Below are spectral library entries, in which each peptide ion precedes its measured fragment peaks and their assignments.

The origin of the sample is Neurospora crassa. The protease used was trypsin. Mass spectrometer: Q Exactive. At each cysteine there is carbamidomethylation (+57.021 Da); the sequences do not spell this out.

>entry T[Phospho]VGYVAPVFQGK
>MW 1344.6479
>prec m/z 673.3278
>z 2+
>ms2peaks
  101.072 5 imm. Q
  105.066 12
  112.088 6
  120.081 16 imm. F
  129.103 12 y1-18
  136.076 24 imm. Y
  141.102 13
  155.118 24
  167.082 11
  169.062 6
  169.097 10
  169.134 15
  175.119 22
  181.061 5
  183.113 24 b2-98
  193.097 5
  196.108 27
  197.129 14
  204.135 17 y2
  212.104 8
  216.098 24
  221.093 6
  235.145 9
  238.082 7
  238.120 6
  240.135 98 b3-98
  253.096 5 a2
  256.094 8
  263.139 7
  268.167 7 int. VAP
  276.134 7
  299.136 7
  309.157 11
  314.182 11 y3-18
  315.166 16 y3-17
  320.162 6 int. VGY
  327.168 6
  332.194 15 y3
  344.197 5 int. PVF
  368.231 8
  375.204 28 int. VFQ
  396.236 26
  403.198 16 b4-98
  472.255 9 int. PVFQ
  479.262 29 y4
  502.268 8 b5-98
  573.302 9 b6-98
  609.363 5
  615.360 6
  615.856 18
  619.307 14
  624.366 100
  633.371 20
  653.413 12
  654.414 16
  675.384 41 y6
  732.355 5
  746.421 26 y7
  802.390 6
  845.487 14 y8
  852.499 18
  1008.557 9 y9
  1065.576 8 y10
  1095.665 5
//
Posterior probability: 99%

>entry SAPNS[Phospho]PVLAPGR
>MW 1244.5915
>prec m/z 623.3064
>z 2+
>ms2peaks
  101.072 22
  110.072 21
  112.051 48
  112.087 15 imm. R-17
  115.087 22
  116.071 29
  120.081 46
  127.087 14
  129.103 68
  130.087 14
  131.081 22 a2
  136.062 89
  136.076 16
  139.087 14
  141.102 23
  143.082 16
  145.097 26
  147.113 21
  152.057 68
  155.082 19
  159.077 18 b2
  161.092 31
  167.082 38
  169.098 34
  169.134 18
  171.077 23
  173.092 26
  175.119 80 y1
  181.097 16
  187.108 18
  189.087 15
  195.077 17
  195.114 15
  197.129 14
  212.103 55
  226.119 15 int. APG
  232.141 24 y2
  240.135 17
  247.112 14
  266.150 47
  276.169 20
  281.125 60
  302.135 14
  329.193 73 y3
  379.101 33 int. PNS[Phospho]
  389.732 54 y8-98^2+
  400.231 75 y4
  446.754 17 y9-98^2+
  479.227 13
  513.315 78 y5
  541.313 31
  541.770 26
  544.272 17 y10^2+
  573.791 14
  574.796 21
  576.293 13
  586.328 14
  612.388 23 y6
  650.344 21
  707.390 29
  709.438 100 y7
  742.383 23
  756.864 15
  778.455 37 y8-98
//
Posterior probability: 99%